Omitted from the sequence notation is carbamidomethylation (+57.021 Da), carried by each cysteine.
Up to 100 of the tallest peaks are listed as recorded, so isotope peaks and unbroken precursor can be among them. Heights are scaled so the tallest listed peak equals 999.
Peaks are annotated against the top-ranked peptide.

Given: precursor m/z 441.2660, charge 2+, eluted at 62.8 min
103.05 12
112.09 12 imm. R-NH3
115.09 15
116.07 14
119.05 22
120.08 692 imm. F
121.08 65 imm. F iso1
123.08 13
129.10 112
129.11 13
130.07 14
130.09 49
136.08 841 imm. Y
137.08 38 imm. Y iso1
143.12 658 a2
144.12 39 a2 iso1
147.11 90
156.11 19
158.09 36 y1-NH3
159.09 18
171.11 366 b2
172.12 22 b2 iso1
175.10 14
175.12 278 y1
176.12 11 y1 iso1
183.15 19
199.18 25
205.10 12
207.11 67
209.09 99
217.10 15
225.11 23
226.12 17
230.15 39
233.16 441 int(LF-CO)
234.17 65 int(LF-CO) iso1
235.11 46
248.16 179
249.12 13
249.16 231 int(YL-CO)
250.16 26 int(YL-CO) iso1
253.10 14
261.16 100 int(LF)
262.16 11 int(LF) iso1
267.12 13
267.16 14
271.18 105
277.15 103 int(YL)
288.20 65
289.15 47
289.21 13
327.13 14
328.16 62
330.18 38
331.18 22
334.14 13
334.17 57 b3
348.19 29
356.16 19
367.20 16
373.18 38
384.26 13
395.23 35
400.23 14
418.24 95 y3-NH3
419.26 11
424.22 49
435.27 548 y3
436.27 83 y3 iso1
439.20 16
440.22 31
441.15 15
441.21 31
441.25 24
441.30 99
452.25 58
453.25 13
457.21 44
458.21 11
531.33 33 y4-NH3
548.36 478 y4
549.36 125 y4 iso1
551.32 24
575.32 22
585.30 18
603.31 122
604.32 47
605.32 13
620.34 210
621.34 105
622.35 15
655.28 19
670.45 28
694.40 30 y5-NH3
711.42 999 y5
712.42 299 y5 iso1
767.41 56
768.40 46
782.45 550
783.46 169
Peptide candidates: {"LGYLLFR": "doubtful, 25%", "LGYLFLR": "doubtful, 10%"}
Neutral mass: 880.517 Da

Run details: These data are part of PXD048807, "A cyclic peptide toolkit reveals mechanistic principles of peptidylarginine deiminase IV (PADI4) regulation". organism=Mus musculus. Conditions of this sample: strain: E14 mouse embryonic stem cells; material: cell lysate; genotype: stable expression of human PADI4; extract: cyclic peptide pull-down. Digest: trypsin. How were the spectra acquired? On Q Exactive, using HCD.